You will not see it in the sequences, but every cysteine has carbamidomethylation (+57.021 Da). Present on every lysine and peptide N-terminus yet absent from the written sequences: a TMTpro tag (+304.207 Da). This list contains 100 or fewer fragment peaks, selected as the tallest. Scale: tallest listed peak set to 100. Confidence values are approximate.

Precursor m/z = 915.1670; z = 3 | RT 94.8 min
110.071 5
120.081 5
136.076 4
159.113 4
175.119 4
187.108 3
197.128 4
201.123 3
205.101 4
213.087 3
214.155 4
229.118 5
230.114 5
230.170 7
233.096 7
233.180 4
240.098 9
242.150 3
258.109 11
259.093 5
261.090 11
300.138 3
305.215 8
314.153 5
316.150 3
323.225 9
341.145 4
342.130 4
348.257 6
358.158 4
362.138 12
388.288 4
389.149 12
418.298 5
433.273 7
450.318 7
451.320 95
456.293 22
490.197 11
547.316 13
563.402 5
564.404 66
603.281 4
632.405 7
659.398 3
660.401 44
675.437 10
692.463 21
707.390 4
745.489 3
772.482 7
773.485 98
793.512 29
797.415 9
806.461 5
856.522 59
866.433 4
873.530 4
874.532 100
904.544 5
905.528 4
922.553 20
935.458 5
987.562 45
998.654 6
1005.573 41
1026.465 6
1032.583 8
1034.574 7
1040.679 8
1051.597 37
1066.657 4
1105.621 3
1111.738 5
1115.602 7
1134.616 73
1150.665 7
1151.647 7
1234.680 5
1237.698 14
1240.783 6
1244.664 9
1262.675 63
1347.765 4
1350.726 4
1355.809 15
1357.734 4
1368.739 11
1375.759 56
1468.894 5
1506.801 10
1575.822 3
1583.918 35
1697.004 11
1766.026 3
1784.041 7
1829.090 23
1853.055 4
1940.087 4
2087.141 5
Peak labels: y1 +K 451.32, y2 +I 564.40, y3 +Q 692.46, y4 +T 793.51, y5 +E 922.55, y6 +E 1051.60, y7 +V 1150.67, y8 +S 1237.70, y9 +M 1368.74, b1 +Q 433.27, b2 +N 547.32, b3 +L 660.40, b4 +L 773.49, b5 +T 874.53, b6 +M 1005.57, b7 +E 1134.62, b8 +Q 1262.68, b9 +I 1375.76, b10 +M 1506.80, y3-NH3 675.44, y5-H2O 904.54, y5-NH3 905.53, y6-NH3 1034.57, y9-H2O 1350.73, b5-H2O 856.52, b6-H2O 987.56, b8-H2O 1244.66, b11-H2O 1575.82, a3 632.41, a4 745.49, a8 1234.68, a9 1347.77, internal SV-CO 159.11, internal SV 187.11, internal VE-CO 201.12, internal TM-CO 205.10, internal QI-CO 214.16, internal VE 229.12, internal TQ 230.11, internal TM 233.10, internal EQ-H2O 240.10, internal QI 242.15, internal EQ 258.11, internal EE 259.09, internal ME 261.09, internal SVE 316.15, internal TME 362.14, internal MEQ 389.15, internal TMEQ 490.20, whole tag 305.22
Peptide matches: {"QNLLTMEQIMSVEETQIK": "high, 99%"}
PTMs: only the fixed ones
Theoretical neutral mass: 2742.4793 Da
Mass error: -0.0 ppm
Matched intensity: 77%
Observed mass: 2742.479 Da

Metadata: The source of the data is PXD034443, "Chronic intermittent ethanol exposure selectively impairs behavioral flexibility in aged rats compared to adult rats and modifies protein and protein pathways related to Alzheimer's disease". Sample: Rattus norvegicus. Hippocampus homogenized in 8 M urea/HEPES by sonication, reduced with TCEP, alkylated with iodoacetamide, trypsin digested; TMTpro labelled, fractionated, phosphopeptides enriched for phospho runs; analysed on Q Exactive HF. Conditions of this sample: material: hippocampus; time: aged (70 weeks old at start); tmt mix: ethanol gavage and water gavage rats; fraction: 4. The proteins underwent trypsin digestion. Mass spectrometer used: Q Exactive HF.